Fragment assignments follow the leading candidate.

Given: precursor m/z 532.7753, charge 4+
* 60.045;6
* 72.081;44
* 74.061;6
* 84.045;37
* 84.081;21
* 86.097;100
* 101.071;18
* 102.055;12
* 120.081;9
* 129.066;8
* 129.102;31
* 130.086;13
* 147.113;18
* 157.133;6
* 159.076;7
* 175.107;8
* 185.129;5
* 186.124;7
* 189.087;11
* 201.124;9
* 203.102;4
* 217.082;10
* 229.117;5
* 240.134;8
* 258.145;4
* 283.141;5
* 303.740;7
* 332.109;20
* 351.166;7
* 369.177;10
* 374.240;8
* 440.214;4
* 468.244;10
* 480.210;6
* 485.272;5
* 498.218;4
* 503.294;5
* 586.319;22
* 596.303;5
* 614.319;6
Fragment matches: 86.097 [imm. L/I], 72.081 [imm. V], 84.045 [imm. E-H2O], 129.102 [y1-H2O], 586.319 [y5], 84.081 [imm. K-NH3], 332.109 [int(SED)], 101.071 [imm. Q], 147.113 [y1], 130.086 [y1-NH3], 102.055 [a1], 189.087 [int(SE-CO)], 468.244 [b4-H2O], 217.082 [int(SE)], 369.177 [b3-H2O], 201.124 [int(EV-CO)], 374.240 [y3], 240.134 [b2-H2O], 159.076 [int(AS)], 186.124 [int(GK)], 60.045 [imm. S], 157.133 [int(LA-CO)], 74.061 [y1 2+], 614.319 [b5], 185.129 [int(LA)], 485.272 [int(KEVQ)], 596.303 [b5-H2O], 229.117 [int(EV)], 258.145 [b2], 440.214 [int(PDNI)]
Top candidate: EKEVQLASEDLN[Deamidated]GKPDNIK
How sure: 0.60
Precursor neutral mass: 2127.072 Da

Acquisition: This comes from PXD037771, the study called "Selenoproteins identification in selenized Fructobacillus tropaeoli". This sample is of Fructobacillus tropaeoli origin. Experimental condition: strain: CRL 2034; material: cell-free extract; medium: MRSf; time: 24 h growth; extract: size-exclusion chromatography selenium peak fraction, trypsin digest. Digestion enzyme: trypsin. Data were collected with HCD fragmentation on Q Exactive HF.